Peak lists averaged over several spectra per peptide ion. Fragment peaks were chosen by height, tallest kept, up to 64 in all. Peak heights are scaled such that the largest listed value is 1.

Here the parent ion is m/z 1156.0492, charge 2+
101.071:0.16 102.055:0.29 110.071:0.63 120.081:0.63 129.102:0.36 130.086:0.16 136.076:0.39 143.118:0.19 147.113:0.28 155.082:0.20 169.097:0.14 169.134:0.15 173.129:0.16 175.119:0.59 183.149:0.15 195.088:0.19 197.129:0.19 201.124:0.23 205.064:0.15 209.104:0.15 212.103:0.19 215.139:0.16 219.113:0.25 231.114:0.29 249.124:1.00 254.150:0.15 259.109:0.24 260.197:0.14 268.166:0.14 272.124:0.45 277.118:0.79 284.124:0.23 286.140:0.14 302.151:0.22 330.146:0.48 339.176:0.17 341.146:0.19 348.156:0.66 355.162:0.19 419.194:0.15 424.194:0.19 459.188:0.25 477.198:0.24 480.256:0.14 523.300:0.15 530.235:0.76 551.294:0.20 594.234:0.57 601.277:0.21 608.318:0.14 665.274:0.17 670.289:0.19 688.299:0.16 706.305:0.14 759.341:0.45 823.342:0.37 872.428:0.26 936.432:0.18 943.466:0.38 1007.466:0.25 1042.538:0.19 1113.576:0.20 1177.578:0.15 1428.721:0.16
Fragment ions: 102.055 a1, 110.071 imm. H, 120.081 imm. F, 136.076 imm. Y, 173.129 internal-SL-CO, 195.088 internal-HG, 201.124 internal-SL, 205.064 internal-GM[+15.9949], 209.104 internal-AH, 219.113 internal-FA, 249.124 a2, 259.109 b2-H2O, 272.124 internal-AEA, 277.118 b2, 286.140 internal-GID, 330.146 b3-H2O, 348.156 b3, 419.194 internal-FAEA, 459.188 b4-H2O, 477.198 b4, 530.235 y5-CH4SO, 594.234 y5, 601.277 y6-CH4SO, 665.274 y6, 688.299 b7-H2O, 706.305 b7, 759.341 y8-CH4SO, 823.342 y8, 872.428 y9-CH4SO, 936.432 y9, 943.466 y10-CH4SO, 1007.466 y10, 1042.538 y11-CH4SO, 1113.576 y12-CH4SO, 1177.578 y12, 1428.721 y15-CH4SO
Best match: EFAEATGIDSLAVAIGTAHGM[+15.9949]YA, probability 0.90
Modified residues: oxidation on M21
Chemical formula: C101H155N25O35S
Intensity explained: 68%
Cleavages seen: 10 of 22
Source protein: D-tagatose-1,6-bisphosphate aldolase subunit GatY (gatY, P0C8J6)
Organism: Escherichia coli

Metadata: The material is from Escherichia coli. Fragmented using HCD.